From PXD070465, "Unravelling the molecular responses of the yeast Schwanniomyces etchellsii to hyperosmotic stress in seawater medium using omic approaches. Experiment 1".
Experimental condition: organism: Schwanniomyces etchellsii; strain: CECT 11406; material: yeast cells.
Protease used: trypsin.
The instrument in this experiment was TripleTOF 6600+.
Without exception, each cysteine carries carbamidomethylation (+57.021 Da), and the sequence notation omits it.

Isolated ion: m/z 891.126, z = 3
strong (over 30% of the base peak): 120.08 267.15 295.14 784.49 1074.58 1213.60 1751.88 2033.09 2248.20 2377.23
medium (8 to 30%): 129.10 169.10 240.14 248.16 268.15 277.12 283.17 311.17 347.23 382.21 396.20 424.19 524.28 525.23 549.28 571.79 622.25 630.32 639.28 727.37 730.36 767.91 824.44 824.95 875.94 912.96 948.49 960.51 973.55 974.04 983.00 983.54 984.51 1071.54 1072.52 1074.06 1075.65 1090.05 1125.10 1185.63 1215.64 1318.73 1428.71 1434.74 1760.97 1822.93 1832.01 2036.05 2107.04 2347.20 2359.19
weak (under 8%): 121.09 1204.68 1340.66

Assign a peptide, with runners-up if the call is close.
FFETNSNAIITDNEYKPVQIVTK (confidence 0.99)

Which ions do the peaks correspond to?
120.08 is imm(F), 129.10 is y1-H2O, 248.16 is y2, 267.15 is a2, 295.14 is b2, 347.23 is y3, 424.19 is b3, 525.23 is b4, 622.25 is b5-NH3, 639.28 is b5, 767.91 is y13++, 784.49 is y7, 824.44 is y14++, 1074.06 is y19++, 1075.65 is y9, 1204.68 is y10, 1318.73 is y11, 1760.97 is y15, 1832.01 is y16, 2033.09 is y18, 2248.20 is y20, 2359.19 is y21-H2O, 2377.23 is y21